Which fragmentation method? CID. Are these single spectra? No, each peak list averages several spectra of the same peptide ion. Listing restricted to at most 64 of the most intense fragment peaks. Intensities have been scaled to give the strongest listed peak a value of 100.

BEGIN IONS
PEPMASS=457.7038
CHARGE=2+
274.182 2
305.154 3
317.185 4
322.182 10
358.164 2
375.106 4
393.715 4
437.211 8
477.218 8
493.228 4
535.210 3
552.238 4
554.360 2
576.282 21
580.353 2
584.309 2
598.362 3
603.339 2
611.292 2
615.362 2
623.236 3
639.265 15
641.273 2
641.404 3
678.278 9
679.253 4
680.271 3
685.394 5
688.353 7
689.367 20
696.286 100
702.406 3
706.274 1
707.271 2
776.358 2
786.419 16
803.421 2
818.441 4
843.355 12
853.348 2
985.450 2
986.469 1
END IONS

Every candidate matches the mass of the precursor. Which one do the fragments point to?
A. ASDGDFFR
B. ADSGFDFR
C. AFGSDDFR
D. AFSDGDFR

C - AFGSDDFR. Compare the matched b and y ions: 2 for A, 3 for B, 6 for C and 4 for D.

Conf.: firm, 99%
Fragment matches:
y2-NH3	305.154
y2	322.182
internal GSDD	375.106
y3	437.211
y4-NH3	535.210
y4	552.238
y5	639.265
y6-H2O	678.278
y6-NH3	679.253
y6	696.286
y7	843.355